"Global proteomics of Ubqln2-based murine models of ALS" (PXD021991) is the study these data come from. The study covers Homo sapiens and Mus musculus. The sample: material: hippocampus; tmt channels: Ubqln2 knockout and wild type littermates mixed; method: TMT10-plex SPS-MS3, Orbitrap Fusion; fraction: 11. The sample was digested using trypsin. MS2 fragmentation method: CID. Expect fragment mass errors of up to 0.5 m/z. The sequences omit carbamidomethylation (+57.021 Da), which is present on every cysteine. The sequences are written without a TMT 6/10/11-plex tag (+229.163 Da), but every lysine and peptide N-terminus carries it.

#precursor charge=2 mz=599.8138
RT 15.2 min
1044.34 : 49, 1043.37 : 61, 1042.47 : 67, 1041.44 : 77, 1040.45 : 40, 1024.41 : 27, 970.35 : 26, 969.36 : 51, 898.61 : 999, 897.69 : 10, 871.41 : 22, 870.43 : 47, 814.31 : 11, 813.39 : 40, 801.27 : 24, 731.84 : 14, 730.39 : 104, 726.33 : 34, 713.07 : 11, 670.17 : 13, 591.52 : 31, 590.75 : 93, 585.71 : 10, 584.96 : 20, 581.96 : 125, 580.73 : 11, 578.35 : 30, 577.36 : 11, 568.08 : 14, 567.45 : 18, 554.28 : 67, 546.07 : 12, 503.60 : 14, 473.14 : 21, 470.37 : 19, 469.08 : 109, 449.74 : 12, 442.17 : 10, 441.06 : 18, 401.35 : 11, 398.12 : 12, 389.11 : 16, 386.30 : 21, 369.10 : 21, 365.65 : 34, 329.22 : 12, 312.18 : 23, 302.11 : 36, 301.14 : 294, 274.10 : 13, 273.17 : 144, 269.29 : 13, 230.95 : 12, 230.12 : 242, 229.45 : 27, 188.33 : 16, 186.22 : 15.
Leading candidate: APAPCSGPGR - very strong, 99%
Modifications: only the fixed ones
Precursor mass error: +0.3 ppm
Matched intensity: 62%
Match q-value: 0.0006
Residues whose order the peaks leave open: P4-C5, P8-G9
Peak annotations: 273.17 a1, 301.14 b1, 312.18 y3-NH3, 365.65 y7^2, 369.10 y4-NH3, 386.30 y4, 469.08 b3, 473.14 y5, 590.75 prec-H2O^2, 726.33 b5, 730.39 y7, 801.27 y8, 813.39 b6, 814.31 b6 isotope, 870.43 b7, 871.41 b7 isotope, 898.61 y9, 1024.41 b9